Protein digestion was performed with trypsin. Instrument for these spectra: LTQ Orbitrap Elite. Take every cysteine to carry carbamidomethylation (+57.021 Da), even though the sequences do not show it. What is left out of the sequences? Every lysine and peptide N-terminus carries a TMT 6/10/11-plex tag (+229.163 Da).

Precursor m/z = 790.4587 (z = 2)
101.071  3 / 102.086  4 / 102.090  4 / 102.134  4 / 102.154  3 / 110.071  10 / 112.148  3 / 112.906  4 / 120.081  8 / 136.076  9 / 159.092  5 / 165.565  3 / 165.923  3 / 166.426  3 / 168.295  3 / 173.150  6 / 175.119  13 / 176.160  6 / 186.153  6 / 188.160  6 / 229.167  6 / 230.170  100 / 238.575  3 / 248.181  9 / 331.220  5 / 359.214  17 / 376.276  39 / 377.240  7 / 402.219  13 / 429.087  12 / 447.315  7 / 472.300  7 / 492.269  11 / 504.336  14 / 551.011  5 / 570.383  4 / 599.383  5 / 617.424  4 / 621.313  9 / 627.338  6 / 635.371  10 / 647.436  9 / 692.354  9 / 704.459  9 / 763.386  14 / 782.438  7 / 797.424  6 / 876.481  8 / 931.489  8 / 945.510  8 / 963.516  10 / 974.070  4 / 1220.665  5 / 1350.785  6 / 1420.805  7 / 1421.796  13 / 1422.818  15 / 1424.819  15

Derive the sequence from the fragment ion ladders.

The precursor's neutral mass is 1578.903 Da, given m/z 790.4587 and charge 2+.

y series read C-terminus first; origin at water plus a proton (19.018):
y1 376.276: +357.258 = K(+229.16)
y2 504.336: +128.060 = Q
y3 617.424: +113.088 = L/I
y4 704.459: +87.035 = S
Gap between the last y ion and the whole peptide (MH+): 875.45 = a gap, not read here

The b ladder begins at 1.007 (a proton) and is read from the N-terminus:
b1 377.240: +376.233 = F with the terminal +229.16
b2 492.269: +115.029 = D
b3 621.313: +129.044 = E
b4 692.354: +71.041 = A
b5 763.386: +71.032 = A
b6 876.481: +113.095 = L/I
b7 963.516: +87.035 = S
The gap from the last b ion to the whole peptide (MH+, less water) is 598.38, which corresponds to a gap, not read here

The peptide assignment is FDEAALSIQK, for which the calculated mass is 1578.902 Da. The mass differences alone cannot distinguish L from I.

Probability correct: 99%
Matched peaks:
230.170 → tag ion
376.276 → y1
763.386 → b5
504.336 → y2
492.269 → b2
963.516 → b7
692.354 → b4
704.459 → y4
621.313 → b3
876.481 → b6
120.081 → Imm-F
945.510 → b7-H2O
377.240 → b1
617.424 → y3
101.071 → Imm-Q